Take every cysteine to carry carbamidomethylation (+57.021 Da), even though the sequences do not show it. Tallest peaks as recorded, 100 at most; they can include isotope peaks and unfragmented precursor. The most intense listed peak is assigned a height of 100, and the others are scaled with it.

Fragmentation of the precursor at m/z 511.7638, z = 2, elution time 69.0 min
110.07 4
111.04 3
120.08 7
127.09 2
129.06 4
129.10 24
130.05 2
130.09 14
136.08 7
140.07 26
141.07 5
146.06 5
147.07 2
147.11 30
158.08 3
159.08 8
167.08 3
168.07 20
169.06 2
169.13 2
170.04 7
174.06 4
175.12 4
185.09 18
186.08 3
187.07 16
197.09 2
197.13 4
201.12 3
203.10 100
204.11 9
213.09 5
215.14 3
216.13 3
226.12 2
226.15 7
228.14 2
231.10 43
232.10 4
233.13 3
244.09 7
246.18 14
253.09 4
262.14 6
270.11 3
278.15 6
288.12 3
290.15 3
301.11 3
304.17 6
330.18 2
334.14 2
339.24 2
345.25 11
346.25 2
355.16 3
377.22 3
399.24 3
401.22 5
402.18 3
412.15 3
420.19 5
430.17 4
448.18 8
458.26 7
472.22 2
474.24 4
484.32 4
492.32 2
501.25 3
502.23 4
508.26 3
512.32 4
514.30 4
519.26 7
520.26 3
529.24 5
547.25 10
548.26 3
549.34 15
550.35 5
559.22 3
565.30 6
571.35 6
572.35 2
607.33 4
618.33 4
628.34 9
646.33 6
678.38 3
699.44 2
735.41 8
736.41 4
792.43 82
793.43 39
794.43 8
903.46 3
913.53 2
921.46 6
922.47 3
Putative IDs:
  TEGGEGFVVK, high, 99%
Error: +4.9 ppm
Bond coverage: 9 of 9
Protein's organism: Homo sapiens
Order not fixed by the main ion series: none
Assignments:
- y1, 147.11
- y2, 246.18
- y3, 345.25
- y4, 492.32
- y5, 549.34
- y6, 678.38
- y7, 735.41
- y8, 792.43
- y9, 921.46
- b2, 231.10
- b3, 288.12
- y1-H2O, 129.10
- y1-NH3, 130.09
- y9-H2O, 903.46
- b2-H2O, 213.09
- b3-H2O, 270.11
- a2, 203.10
- EG-CO internal, 159.08
- EG-H2O internal, 169.06
- EG internal, 187.07
- EGG internal, 244.09
- GGEG internal, 301.11
- GFV internal, 304.17
- EGF internal, 334.14
- imm F, 120.08
- a2 isotope, 204.11
- b2 isotope, 232.10
- y3 isotope, 346.25
- y5 isotope, 550.35
- y7 isotope, 736.41
- y8 isotope, 793.43
- y8 2nd isotope, 794.43
- y9 isotope, 922.47

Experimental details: The specimen is from Homo sapiens. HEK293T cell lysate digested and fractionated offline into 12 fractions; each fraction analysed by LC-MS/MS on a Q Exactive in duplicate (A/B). Recorded for this sample: strain: HEK293T; material: cells; method: Q Exactive, data-dependent MS/MS. Frag. method: HCD.